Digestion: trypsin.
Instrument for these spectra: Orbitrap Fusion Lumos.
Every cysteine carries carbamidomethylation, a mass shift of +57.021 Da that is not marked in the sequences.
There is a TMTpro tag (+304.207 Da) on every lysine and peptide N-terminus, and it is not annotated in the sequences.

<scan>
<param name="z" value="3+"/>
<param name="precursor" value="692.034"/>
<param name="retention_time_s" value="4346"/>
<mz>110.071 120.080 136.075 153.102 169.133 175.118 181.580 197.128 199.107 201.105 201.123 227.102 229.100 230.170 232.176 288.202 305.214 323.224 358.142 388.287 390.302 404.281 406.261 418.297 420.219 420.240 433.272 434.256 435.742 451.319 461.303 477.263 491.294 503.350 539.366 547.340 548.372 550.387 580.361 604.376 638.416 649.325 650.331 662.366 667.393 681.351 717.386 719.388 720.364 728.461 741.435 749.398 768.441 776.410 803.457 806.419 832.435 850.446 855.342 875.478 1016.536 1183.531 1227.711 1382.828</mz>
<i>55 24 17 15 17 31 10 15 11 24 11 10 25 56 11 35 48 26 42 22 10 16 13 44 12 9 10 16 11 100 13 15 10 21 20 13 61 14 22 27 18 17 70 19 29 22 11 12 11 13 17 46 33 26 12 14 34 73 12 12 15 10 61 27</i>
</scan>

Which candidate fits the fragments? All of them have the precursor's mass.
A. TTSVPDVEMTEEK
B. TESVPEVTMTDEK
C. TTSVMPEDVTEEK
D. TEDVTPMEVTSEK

Answer: D

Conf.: 99%
Peak annotations: 451.32 y1+, 850.45 b5+, 650.33 b3+, 305.21 whole tag, 749.40 b4+, 358.14 internal PME, 832.44 b5-H2O+, 768.44 y4+, 667.39 y3+, 580.36 y2+, 434.26 y5++, 406.26 b1+